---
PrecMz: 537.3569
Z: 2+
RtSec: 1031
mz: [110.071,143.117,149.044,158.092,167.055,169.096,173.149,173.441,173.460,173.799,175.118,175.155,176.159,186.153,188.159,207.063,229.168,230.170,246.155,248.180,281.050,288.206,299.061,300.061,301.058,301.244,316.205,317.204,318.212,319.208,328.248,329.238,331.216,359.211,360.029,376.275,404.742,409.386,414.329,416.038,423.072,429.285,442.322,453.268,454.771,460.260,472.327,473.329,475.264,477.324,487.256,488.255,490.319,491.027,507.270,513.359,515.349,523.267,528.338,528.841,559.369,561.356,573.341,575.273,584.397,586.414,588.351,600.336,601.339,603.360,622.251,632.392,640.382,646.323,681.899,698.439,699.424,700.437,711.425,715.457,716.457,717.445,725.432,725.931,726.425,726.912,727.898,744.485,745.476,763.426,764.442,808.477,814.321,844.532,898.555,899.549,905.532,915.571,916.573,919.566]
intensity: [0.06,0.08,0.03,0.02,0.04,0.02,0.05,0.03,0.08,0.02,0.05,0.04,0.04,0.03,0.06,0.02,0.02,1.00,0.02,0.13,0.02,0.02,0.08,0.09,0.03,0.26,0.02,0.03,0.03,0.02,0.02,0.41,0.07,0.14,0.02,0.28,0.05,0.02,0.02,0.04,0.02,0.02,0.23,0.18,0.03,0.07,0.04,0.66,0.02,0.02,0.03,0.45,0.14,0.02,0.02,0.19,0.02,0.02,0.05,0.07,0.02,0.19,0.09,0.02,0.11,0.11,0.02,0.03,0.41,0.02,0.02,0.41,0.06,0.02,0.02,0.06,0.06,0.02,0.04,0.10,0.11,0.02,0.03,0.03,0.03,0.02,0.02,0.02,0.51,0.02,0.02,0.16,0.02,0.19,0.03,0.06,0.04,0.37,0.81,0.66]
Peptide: [TMT6plex]-VLAGAGK[TMT6plex]
Confidence in the match: 0.45
Other candidates: [TMT6plex]-VLAAGGK[TMT6plex] (0.30)
These differ by one swap of neighbours.
Measured neutral mass: 1072.699 Da
Peak annotations for the leading candidate:
ion	m/z
tag ion	230.170
a1	301.244
b1	329.238
y1	376.275
a2	414.329
b2	442.322
b3	513.359
prec-NH3++	528.841
y4	561.356
y5	632.392
b6	698.439
y6	745.476

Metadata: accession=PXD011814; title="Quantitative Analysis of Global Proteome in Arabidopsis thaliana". The sample under study is from Arabidopsis thaliana. The proteins underwent trypsin digestion. The peptide ions were fragmented by HCD; the mass spectrometer was Q Exactive.